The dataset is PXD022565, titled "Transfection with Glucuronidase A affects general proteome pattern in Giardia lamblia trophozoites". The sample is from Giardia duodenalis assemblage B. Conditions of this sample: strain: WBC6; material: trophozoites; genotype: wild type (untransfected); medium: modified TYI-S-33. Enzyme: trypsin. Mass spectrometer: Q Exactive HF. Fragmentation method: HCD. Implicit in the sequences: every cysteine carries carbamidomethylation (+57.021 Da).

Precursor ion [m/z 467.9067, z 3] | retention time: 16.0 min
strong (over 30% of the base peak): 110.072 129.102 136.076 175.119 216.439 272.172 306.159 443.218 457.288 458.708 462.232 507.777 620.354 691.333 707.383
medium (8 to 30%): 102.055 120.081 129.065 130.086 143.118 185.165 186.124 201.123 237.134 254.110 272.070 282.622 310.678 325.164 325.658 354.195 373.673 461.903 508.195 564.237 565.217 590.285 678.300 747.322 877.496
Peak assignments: y4 (457.288); Imm-H (110.072); y6 (707.383); Imm-Y (136.076); precursor-NH3+++ (462.232); y1 (175.119); y2 (272.172); y9++ (507.777); y5 (620.354); b5-H2O++ (282.622); b5-NH3 (565.217); y8 (877.496); b2-NH3 (272.070); b5-H2O (564.237); internal-IS (201.123); precursor-H2O+++ (461.903); b4-H2O++ (254.110); internal-VH (237.134); b4-NH3 (508.195); y5++ (310.678); y6++ (354.195); internal-GK (186.124); b6-NH3 (678.300)
First choice: QCVHGISYGKPR (confidence 99%)
PTMs: only the fixed ones
Chemical formula: C60H96N20O17S
Calculated mass: 1400.6983 Da
Backbone bonds with an ion: 7 of 11
Precursor neutral mass: 1400.698 Da